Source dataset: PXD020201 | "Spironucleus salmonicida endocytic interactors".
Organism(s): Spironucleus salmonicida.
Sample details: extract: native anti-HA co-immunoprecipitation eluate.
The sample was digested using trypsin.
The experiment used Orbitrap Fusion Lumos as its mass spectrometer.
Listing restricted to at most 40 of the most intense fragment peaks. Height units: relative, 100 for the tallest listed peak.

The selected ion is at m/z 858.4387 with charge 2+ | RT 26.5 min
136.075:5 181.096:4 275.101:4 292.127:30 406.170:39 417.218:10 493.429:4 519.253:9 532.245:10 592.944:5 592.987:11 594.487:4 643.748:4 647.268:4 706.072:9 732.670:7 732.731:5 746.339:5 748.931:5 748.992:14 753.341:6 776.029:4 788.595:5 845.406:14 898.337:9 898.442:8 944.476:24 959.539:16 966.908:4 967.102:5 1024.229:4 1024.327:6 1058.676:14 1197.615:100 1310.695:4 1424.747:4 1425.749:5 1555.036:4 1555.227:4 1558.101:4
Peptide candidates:
  YQNLPGVVVVDDNQR (99%)
Modified residues: none
Elemental formula: C74H118N22O25
Monoisotopic mass: 1714.8638 Da
Mass error: -0.6 ppm
Bonds covered: 9 of 14
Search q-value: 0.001
Protein: Inorganic diphosphatase (SS50377_12506, V6LS84)
Location: 294-308
Protein's organism: Spironucleus salmonicida
Precursor neutral mass: 1714.863 Da
Stretches of unproven order: Y1-Q2, P5-V7, N13-R15
Assigned peaks: imm Y 136.075; b2-NH3 275.101; b2 292.127; b3 406.170; y3 417.218; b4 519.253; y4 532.245; y5 647.268; y6 746.339; y7 845.406; y8 944.476; y11 1197.615; y12 1310.695; y13 1424.747; y13 isotope 1425.749